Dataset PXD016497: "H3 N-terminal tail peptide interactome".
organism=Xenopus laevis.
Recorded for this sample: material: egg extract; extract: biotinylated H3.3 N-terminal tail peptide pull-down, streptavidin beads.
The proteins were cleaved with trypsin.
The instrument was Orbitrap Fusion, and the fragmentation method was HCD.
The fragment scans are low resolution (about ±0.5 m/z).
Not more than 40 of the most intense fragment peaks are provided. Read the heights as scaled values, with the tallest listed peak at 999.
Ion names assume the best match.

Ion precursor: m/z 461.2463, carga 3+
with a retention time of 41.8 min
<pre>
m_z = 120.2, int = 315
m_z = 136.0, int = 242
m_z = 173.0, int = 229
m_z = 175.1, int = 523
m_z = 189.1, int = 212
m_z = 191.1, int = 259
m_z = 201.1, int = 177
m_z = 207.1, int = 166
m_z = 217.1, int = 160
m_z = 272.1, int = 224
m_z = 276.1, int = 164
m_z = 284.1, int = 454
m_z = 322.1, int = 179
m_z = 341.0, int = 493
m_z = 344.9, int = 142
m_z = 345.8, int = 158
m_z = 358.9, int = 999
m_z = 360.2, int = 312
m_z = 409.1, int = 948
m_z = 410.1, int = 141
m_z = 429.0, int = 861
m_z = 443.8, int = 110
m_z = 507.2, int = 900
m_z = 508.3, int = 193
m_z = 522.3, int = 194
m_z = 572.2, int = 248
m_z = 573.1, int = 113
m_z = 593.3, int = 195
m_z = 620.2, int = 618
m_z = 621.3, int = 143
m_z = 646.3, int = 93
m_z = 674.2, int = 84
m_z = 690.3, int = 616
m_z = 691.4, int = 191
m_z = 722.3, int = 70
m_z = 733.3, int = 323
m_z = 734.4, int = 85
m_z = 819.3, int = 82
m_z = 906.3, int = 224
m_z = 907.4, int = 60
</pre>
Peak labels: 175.1 -> y1, 409.1 -> y3, 522.3 -> y4, 593.3 -> y5, 690.3 -> y6, 819.3 -> y7, 906.3 -> y8, 201.1 -> b2, 674.2 -> b6-H2O, 173.0 -> a2, 345.8 -> y6 2+ or y9 3+, 120.2 -> immonium F, 691.4 -> y6 M+1, 907.4 -> y8 M+1
Suggested sequence: LSFQSEPALPHR
ID confidence: 99%
Modifications: none | Elemental formula: C62H96N18O18 | Monoisotopic mass: 1380.7150 Da | Precursor mass error: +1.5 ppm | Measured neutral mass: 1380.717 Da